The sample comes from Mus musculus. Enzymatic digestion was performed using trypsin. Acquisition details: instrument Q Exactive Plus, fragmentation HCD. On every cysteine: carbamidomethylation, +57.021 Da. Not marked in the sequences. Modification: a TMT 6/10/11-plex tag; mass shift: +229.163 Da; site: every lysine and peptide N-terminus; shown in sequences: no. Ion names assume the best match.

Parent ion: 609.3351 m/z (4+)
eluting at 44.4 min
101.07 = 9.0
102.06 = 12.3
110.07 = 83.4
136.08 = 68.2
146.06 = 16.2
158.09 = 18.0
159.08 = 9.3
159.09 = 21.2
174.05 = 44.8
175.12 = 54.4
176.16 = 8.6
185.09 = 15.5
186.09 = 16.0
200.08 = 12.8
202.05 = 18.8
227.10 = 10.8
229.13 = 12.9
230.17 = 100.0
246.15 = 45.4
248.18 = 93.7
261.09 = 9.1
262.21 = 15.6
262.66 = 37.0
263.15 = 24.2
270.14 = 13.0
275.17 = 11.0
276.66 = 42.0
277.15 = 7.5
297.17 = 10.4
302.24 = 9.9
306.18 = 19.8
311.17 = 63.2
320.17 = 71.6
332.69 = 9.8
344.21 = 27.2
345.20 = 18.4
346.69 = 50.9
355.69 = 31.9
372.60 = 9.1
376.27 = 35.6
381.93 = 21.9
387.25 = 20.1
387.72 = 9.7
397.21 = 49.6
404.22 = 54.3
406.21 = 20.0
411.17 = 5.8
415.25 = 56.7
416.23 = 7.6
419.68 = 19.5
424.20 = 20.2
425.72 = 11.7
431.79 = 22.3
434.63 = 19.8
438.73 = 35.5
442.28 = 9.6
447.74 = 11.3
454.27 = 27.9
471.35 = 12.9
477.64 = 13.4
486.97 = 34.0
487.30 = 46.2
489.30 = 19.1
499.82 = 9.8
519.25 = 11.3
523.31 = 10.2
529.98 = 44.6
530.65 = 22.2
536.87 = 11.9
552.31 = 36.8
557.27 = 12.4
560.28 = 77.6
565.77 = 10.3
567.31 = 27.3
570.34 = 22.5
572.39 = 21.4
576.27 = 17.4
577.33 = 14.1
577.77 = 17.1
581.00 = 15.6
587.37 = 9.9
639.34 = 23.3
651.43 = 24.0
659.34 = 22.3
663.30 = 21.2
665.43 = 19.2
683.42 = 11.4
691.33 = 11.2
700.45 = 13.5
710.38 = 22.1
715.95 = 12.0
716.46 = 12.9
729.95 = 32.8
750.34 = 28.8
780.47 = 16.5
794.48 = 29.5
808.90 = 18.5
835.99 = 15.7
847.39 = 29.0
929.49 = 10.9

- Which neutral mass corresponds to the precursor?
  The neutral mass is 2433.311 Da, from (m/z − 1.00728) × 4.

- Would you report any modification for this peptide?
  Yes, namely deamidation on N13.

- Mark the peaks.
  175.12 = y1 +R, 246.15 = y2 +A, 404.22 = y4 +GT, 519.25 = y5 +N(deam), 576.27 = y6 +G, 663.30 = y7 +S, 750.34 = y8 +S, 847.39 = y9 +P, 424.20 = y9 2+, 536.87 = b4 2+, 572.39 = b5 2+ +A, 381.93 = b5 3+, 665.43 = b6 2+ +W, 729.95 = b7 2+ +E, 486.97 = b7 3+, 794.48 = b8 2+ +E, 529.98 = b8 3+, 158.09 = y1-NH3, 229.13 = y2-NH3, 102.06 = E immonium, 159.09 = W immonium, 230.17 = whole tag, 487.30 = b7 3+ iso1

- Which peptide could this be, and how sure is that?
  KKGAAWEEPSSGN(deam)GTAR
Reliability: 0.99

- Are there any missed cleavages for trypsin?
  2, after K1 and K2.